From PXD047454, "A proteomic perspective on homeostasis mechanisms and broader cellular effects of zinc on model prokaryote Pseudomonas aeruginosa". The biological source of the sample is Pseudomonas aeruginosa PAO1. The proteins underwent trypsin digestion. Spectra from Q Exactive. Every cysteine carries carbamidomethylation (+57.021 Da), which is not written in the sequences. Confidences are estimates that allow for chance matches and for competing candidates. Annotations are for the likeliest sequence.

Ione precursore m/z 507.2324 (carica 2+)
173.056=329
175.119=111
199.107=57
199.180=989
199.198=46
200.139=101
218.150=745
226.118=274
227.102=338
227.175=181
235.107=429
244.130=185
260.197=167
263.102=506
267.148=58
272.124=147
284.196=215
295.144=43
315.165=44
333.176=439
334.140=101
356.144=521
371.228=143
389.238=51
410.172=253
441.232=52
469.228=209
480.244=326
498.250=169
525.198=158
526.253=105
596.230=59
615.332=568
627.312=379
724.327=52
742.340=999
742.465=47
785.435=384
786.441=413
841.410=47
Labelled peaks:
b2: 173.056
y2-18: 200.139
y2: 218.150
a3: 244.130
b3: 272.124
y3-18: 315.165
y3: 333.176
internal FDA: 334.140
internal DFF: 410.172
y4: 480.244
internal DFFD: 525.198
y5: 627.312
y6-18: 724.327
y6: 742.340
y7: 841.410
Call: DGVDFFDAK
P(correct): 99%
Modified residues: none
Theoretical neutral mass: 1012.4502 Da
Error: +0.1 ppm
Explained intensity: 41%
Bond coverage: 6 of 8
From protein: Phenylalanine--tRNA ligase beta subunit (pheT, Q9I0A4)
Measured neutral mass: 1012.450 Da
Order not fixed by the main ion series: D1-G2, A8-K9
Probably co-isolated: LIGLPEEIK [z=2] - b2 227.175, y2 260.197, b3 284.196, y3 389.238, y5 615.332, y7 785.435